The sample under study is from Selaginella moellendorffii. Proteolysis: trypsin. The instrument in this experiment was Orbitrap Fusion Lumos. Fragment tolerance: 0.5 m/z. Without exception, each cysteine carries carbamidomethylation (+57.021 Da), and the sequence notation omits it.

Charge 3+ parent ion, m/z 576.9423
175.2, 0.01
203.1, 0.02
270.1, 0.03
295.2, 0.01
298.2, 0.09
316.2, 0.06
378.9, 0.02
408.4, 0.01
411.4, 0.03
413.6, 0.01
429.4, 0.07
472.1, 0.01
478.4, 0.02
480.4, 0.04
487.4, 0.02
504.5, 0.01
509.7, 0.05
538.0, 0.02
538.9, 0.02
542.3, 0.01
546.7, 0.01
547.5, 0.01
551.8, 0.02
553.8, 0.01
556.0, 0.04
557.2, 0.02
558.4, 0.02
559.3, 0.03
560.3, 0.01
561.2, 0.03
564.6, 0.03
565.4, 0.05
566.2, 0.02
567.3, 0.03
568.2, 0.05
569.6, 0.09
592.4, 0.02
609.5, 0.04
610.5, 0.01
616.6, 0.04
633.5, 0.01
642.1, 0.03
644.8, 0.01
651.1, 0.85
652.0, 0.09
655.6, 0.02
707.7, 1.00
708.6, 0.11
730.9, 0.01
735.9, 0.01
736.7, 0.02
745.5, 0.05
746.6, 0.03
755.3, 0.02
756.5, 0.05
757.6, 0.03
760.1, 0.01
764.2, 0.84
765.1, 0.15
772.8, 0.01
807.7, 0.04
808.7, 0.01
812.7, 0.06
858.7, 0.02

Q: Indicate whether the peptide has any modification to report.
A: No, there is none to report.

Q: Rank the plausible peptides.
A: DSLLYHDEFEGYLK
Certainty: 99%

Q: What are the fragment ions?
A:
203.1,b2
298.2,b3-H2O
316.2,b3
411.4,b4-H2O
429.4,b4
480.4,y4
487.4,b8++
569.6,y9++
609.5,y5
610.5,y5 iso1
651.1,y10++
707.7,y11++
756.5,y6
757.6,y6 iso1
764.2,y12++
807.7,y13++

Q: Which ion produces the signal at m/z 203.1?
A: m/z 203.1 corresponds to b2, i.e. the first 2 residues (DS), charge 1+.

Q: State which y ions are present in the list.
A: y4, y5, y6, y9, y10, y11, y12 and y13.

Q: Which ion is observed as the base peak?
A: You are looking at y11++ at m/z 707.7, which corresponds to the last 11 residues (LYHDEFEGYLK), charge 2+.